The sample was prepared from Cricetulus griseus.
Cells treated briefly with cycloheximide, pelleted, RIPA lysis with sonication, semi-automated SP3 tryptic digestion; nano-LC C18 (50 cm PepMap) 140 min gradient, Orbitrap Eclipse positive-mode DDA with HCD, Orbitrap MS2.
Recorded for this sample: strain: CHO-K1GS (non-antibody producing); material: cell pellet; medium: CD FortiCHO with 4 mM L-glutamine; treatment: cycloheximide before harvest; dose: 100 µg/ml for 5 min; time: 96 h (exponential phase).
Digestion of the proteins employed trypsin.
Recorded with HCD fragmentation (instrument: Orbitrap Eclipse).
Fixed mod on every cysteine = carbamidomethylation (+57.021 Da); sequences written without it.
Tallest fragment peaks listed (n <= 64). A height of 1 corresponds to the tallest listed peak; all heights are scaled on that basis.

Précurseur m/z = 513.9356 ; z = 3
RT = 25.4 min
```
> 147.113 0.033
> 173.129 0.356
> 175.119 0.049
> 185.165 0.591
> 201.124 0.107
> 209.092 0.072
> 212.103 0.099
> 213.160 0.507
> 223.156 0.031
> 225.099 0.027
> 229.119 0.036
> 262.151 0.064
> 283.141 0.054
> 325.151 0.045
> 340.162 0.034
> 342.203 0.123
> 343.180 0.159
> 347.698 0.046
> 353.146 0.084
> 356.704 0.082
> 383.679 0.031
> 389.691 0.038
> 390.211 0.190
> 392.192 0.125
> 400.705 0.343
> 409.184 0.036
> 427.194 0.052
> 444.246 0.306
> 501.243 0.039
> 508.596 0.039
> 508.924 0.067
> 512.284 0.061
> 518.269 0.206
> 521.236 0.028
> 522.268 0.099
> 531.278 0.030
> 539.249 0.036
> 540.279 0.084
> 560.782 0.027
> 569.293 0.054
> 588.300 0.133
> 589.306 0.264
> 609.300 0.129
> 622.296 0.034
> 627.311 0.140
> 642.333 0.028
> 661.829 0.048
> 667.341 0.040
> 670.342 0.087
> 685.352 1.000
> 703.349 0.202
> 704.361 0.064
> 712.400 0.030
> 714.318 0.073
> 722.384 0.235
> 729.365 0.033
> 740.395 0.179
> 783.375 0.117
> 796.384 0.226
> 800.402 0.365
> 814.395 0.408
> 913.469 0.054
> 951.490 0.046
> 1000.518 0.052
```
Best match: SLTTHSIPNAQQSR (99%)
PTMs: none; Theoretical neutral mass: 1538.7801 Da; Explained intensity: 47%; Backbone bonds with an ion: 11 of 13; Source protein: Spermatogenesis associated, serine-rich 2 (Spats2, A0A8C2LTY8); Protein positions: 189-202; Precursor neutral mass: 1538.785 Da; Residues the ladder does not order: S1-L2
Fragment ions:
```
> 147.113 0.033 [unknown]
> 173.129 0.356 [a2]
> 175.119 0.049 [y1]
> 185.165 0.591 [unknown]
> 201.124 0.107 [b2]
> 209.092 0.072 [unknown]
> 212.103 0.099 [internal-PN]
> 213.160 0.507 [unknown]
> 223.156 0.031 [unknown]
> 225.099 0.027 [internal-HS]
> 229.119 0.036 [unknown]
> 262.151 0.064 [y2]
> 283.141 0.054 [internal-PNA]
> 325.151 0.045 [unknown]
> 340.162 0.034 [internal-TTH]
> 342.203 0.123 [unknown]
> 343.180 0.159 [unknown]
> 347.698 0.046 [unknown]
> 353.146 0.084 [unknown]
> 356.704 0.082 [unknown]
> 383.679 0.031 [unknown]
> 389.691 0.038 [unknown]
> 390.211 0.190 [y3]
> 392.192 0.125 [y7-NH3²⁺]
> 400.705 0.343 [y7²⁺]
> 409.184 0.036 [unknown]
> 427.194 0.052 [internal-TTHS]
> 444.246 0.306 [unknown]
> 501.243 0.039 [y4-NH3]
> 508.596 0.039 [unknown]
> 508.924 0.067 [unknown]
> 512.284 0.061 [a5]
> 518.269 0.206 [y4]
> 521.236 0.028 [unknown]
> 522.268 0.099 [b5-H2O]
> 531.278 0.030 [unknown]
> 539.249 0.036 [unknown]
> 540.279 0.084 [b5]
> 560.782 0.027 [y10-NH3²⁺]
> 569.293 0.054 [y10²⁺]
> 588.300 0.133 [unknown]
> 589.306 0.264 [y5]
> 609.300 0.129 [b6-H2O]
> 622.296 0.034 [unknown]
> 627.311 0.140 [b6]
> 642.333 0.028 [unknown]
> 661.829 0.048 [y12-NH3²⁺]
> 667.341 0.040 [unknown]
> 670.342 0.087 [y12²⁺]
> 685.352 1.000 [unknown]
> 703.349 0.202 [y6]
> 704.361 0.064 [unknown]
> 712.400 0.030 [a7]
> 714.318 0.073 [unknown]
> 722.384 0.235 [b7-H2O]
> 729.365 0.033 [unknown]
> 740.395 0.179 [b7]
> 783.375 0.117 [y7-NH3]
> 796.384 0.226 [unknown]
> 800.402 0.365 [y7]
> 814.395 0.408 [unknown]
> 913.469 0.054 [unknown]
> 951.490 0.046 [b9]
> 1000.518 0.052 [y9]
```
Another precursor seems to contribute: LVEPGSPAEK (2+), giving y1 147.11, b2 213.16, b3 342.20, y4 444.25, y5 531.28, y6 588.30, y7 685.35, y8 814.40, y9 913.47